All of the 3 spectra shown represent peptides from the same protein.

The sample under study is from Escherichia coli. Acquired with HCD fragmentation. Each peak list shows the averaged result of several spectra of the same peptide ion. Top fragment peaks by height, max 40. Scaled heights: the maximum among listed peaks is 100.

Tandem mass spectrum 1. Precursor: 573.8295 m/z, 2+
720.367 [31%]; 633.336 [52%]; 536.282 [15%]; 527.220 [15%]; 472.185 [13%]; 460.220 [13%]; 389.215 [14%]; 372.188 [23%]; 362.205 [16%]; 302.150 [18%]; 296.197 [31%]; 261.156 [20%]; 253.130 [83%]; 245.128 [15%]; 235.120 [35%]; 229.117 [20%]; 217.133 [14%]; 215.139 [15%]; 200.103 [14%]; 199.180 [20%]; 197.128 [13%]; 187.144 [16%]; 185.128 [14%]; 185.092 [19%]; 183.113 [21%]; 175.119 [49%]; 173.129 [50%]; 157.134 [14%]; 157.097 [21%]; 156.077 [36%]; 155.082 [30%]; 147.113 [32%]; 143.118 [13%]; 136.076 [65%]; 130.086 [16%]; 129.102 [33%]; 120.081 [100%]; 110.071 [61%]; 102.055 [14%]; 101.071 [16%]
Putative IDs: {"ISLLSPFQNK": 0.99}
Labelled peaks: immonium Q (101.071); immonium F (120.081); y1-H2O+ (129.102); y1-NH3+ (130.086); y1+ (147.113); a2+ (173.129); b2-H2O+ (183.113); y2+ (261.156); b3-H2O+ (296.197); y3-NH3+ (372.188); y3+ (389.215); int. SPFQ (460.220); y4+ (536.282); y5+ (633.336); y6+ (720.367)

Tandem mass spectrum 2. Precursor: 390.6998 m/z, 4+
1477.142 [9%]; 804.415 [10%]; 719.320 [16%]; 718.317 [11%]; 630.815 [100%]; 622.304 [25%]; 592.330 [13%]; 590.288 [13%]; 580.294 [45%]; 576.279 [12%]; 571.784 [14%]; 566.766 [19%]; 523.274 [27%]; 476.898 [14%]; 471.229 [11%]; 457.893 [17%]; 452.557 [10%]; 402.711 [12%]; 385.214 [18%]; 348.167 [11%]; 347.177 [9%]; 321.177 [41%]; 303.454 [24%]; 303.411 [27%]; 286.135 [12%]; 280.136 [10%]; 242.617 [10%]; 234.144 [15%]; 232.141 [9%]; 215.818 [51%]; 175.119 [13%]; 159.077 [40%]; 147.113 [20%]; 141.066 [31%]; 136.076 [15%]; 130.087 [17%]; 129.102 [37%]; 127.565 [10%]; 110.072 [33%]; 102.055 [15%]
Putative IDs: {"IGETNGRLEGDRDK": 0.99}
Labelled peaks: immonium E (102.055); y1-H2O+ (129.102); y1-NH3+ (130.087); y1+ (147.113); y9++ (523.274); b11++ (571.784); y10++ (580.294); y5+ (590.288); y11-NH3++ (622.304); y11++ (630.815)

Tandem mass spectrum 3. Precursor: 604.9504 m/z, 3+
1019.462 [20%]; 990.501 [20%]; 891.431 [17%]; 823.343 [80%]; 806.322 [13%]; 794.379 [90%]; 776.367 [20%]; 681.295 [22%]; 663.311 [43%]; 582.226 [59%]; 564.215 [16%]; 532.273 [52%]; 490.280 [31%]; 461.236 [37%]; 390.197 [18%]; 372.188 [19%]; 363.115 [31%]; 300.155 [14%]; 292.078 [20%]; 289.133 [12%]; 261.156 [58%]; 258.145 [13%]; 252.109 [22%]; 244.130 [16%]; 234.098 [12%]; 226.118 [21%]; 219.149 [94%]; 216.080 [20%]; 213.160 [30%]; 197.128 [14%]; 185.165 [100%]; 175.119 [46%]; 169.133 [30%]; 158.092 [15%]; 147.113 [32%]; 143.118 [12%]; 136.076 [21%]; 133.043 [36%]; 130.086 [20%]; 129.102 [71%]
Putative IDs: {"IVGGHSQDPVC(+57.02)MAAENK": 0.99}
Labelled peaks: y1-H2O+ (129.102); y1-NH3+ (130.086); immonium C(cam) (133.043); y1+ (147.113); int. PV-CO (169.133); a2+ (185.165); int. PV (197.128); b2+ (213.160); y2-NH3+ (244.130); int. GGH (252.109); y2+ (261.156); int. C(+57.02)M (292.078); int. C(+57.02)MA (363.115); y3-H2O+ (372.188); y3+ (390.197); y4+ (461.236); y5+ (532.273); y6+ (663.311); b8-H2O+ (776.367); b8+ (794.379); y7-NH3+ (806.322); y7+ (823.343); b9+ (891.431); b10+ (990.501); y9+ (1019.462)

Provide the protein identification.
Protein UshA (ushA, P07024).

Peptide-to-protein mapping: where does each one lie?
IVGGHSQDPVCMAAENK (248-264), ISLLSPFQNK (346-355), IGETNGRLEGDRDK (364-377).

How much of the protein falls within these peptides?
Sequence coverage: 41/550 residues, 7%.